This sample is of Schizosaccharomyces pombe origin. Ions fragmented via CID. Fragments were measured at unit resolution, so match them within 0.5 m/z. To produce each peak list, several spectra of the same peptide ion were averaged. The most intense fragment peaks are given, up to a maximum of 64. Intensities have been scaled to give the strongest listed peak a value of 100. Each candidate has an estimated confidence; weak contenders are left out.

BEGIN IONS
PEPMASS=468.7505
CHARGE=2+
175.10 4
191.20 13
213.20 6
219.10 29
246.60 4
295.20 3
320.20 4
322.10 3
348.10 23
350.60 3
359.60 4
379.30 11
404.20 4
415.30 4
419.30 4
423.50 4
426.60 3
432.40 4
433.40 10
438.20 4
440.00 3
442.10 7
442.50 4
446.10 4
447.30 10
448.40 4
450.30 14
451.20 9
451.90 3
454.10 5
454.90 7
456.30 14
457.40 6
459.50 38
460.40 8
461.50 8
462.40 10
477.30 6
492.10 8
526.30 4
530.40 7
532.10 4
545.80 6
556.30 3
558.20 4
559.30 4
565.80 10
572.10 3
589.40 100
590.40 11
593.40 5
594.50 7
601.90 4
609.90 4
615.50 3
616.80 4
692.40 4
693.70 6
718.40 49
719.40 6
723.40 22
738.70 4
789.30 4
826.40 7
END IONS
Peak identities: {"y(1)+": 175.10, "y(2)+": 322.10, "y(3)+": 379.30, "y(5)+": 589.40, "y(6)+": 718.40, "b(2)+": 219.10, "b(3)+": 348.10, "b(5)+": 558.20, "a(2)+": 191.20, "a(3)+": 320.20, "parent-H2O++": 459.50, "y(5)+ isotope": 590.40, "y(6)+ isotope": 719.40}
Potential peptides:
  FAEPLGFR - 0.99
Molecular formula: C45H65N11O11; Theoretical neutral mass: 935.4865 Da; Bonds covered: 5 of 7; Taxon: Schizosaccharomyces pombe